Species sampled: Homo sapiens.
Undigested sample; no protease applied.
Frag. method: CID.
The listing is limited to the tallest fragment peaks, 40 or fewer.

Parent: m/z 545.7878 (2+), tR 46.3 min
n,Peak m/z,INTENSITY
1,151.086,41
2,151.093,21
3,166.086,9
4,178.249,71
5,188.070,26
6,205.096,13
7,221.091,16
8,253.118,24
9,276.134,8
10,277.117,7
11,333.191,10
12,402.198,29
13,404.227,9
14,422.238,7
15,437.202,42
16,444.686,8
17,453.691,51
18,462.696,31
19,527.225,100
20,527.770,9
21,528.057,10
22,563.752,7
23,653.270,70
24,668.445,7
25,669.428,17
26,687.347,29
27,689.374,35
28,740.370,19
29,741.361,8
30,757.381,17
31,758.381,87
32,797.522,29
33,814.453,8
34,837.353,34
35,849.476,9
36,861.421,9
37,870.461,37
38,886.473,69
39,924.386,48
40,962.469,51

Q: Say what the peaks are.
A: 205.096: y1, 333.191: y2, 402.198: b4, 404.227: y3, 687.347: b6, 689.374: y5, 740.370: b7-18, 758.381: b7, 861.421: y7, 886.473: b8, 962.469: y8

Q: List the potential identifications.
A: KTGDWVAKW [very strong, 99%]
Probably co-isolated: RM(ox)FSDPSSF [z=2] - 166.086: y1, 253.118: y2, 437.202: y4, 653.270: b5, 837.353: b7, 924.386: b8